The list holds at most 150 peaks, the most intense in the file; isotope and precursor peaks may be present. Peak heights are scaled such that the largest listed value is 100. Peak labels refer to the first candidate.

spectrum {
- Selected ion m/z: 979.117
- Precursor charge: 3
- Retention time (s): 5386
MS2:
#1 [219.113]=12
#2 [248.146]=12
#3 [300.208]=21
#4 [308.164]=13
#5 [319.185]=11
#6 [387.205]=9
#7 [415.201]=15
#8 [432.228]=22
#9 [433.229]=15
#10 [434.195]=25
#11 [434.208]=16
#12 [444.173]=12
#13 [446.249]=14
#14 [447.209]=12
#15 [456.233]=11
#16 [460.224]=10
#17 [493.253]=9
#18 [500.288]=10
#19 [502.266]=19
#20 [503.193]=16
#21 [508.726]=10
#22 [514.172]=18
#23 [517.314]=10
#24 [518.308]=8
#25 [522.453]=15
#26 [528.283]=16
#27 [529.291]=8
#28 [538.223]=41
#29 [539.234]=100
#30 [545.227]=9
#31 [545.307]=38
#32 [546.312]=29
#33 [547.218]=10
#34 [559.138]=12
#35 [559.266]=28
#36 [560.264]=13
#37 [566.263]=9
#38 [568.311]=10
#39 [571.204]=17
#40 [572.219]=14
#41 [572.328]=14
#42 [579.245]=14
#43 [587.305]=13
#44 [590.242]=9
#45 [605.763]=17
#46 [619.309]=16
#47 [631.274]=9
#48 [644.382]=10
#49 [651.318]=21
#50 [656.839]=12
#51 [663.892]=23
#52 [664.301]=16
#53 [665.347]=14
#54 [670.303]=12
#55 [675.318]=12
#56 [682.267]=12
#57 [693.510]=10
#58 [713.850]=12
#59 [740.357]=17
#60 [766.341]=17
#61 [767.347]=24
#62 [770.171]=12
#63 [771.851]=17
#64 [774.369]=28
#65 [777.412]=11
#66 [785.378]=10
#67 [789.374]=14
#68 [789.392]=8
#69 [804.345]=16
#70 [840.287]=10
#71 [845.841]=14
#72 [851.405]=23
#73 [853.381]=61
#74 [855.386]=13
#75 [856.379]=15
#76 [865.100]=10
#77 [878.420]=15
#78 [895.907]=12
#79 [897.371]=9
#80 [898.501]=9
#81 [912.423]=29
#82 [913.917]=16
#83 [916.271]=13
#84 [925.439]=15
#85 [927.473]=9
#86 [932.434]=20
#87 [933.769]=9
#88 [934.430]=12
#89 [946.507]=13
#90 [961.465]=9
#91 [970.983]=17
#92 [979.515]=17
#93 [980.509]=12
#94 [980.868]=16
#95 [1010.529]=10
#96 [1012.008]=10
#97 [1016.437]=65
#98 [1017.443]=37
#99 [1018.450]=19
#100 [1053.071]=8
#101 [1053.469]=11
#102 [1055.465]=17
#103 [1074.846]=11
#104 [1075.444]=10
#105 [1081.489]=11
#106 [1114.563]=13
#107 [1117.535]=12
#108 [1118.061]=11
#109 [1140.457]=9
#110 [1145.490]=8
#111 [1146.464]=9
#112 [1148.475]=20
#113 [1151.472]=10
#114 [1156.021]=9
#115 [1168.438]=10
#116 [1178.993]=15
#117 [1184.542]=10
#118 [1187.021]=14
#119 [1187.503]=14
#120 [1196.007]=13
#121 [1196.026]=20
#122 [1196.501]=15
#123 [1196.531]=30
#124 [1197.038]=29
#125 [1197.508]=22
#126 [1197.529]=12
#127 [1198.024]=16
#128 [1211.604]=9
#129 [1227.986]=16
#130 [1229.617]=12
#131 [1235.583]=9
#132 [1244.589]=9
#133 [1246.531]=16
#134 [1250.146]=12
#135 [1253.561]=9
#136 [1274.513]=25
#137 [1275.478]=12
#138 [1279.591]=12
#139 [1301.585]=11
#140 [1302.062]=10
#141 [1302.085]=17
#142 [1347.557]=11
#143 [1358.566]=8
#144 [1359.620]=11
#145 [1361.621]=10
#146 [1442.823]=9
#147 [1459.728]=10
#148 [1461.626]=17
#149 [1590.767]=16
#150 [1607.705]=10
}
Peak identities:
ion	m/z
y4	538.223
y5 +I	651.318
y6 +D	766.341
y7 +S	853.381
y8 +Y	1016.437
y8^2	508.726
y9 +E	1145.490
y10 +E	1274.513
y20^2	1196.026
b2 +AF	219.113
b4 +VN	432.228
b5 +L	545.307
b14	1590.767
y7-CH4SO	789.374
y14-NH3^2	845.841
y20-H2O^2	1187.021
y20-NH3^2	1187.503
b4-NH3	415.201
b5-NH3	528.283
b11-NH3	1211.604
b13-NH3	1459.728
a5	517.314
int. NAEE	444.173
b5-NH3 13C	529.291
b5 13C	546.312
y8 13C	1017.443
y8 13C2	1018.450
y20^2 13C	1196.531
y20^2 13C2	1197.038
y20^2 13C3	1197.529
ID: AFVNLPTENELTFNAEEYSDISEM(ox)R - 90%
Calculated monoisotopic mass: 2934.3229 Da
Matched intensity: 28%
Bond coverage: 11 of 24
Protein: Nck-associated protein 1 (NCKAP1, Q9Y2A7)
Residues: 813-837
Taxon: Homo sapiens

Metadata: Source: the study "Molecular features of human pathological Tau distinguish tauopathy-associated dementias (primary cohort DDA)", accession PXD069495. Sample: Homo sapiens. Conditions of this sample: material: cerebral cortex; clinical group: chronic traumatic encephalopathy; extract: sarkosyl-insoluble fraction. Digestion enzyme: trypsin. Acquired on timsTOF Pro.